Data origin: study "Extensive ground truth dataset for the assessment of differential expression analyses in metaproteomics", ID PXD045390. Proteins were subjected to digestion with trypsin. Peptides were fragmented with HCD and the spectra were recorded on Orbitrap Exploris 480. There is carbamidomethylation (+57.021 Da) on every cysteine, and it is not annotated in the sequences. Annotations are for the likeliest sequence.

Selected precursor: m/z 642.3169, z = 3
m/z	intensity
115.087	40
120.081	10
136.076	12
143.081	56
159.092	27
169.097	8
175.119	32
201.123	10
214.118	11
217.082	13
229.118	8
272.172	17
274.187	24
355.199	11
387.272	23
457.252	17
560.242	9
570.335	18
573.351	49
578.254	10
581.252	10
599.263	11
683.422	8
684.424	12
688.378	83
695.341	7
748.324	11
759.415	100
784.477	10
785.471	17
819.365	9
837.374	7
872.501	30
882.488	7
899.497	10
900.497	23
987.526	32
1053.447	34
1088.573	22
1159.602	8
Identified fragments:
y1: 175.119
y2: 274.187
y3: 387.272
y4: 573.351
y5: 688.378
y6: 759.415
y7: 872.501
y8: 987.526
y9: 1088.573
y10: 1159.602
b2: 143.081
b3: 214.118
b7: 578.254
b10: 837.374
b12: 1053.447
b7-H2O: 560.242
b9-H2O: 748.324
b10-H2O: 819.365
a2: 115.087
DL-CO internal: 201.123
TD internal: 217.082
DL internal: 229.118
imm. Y: 136.076
imm. W: 159.092
Possible identities: {"AAAGSGYSTATDLADWLVR": "confident"}
Formula: C84H129N23O29
Monoisotopic mass: 1923.9327 Da
Mass error: -2.0 ppm
Backbone bonds with an ion: 13 of 18
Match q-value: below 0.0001
Stretches of unproven order: G4-Y7, S8-T9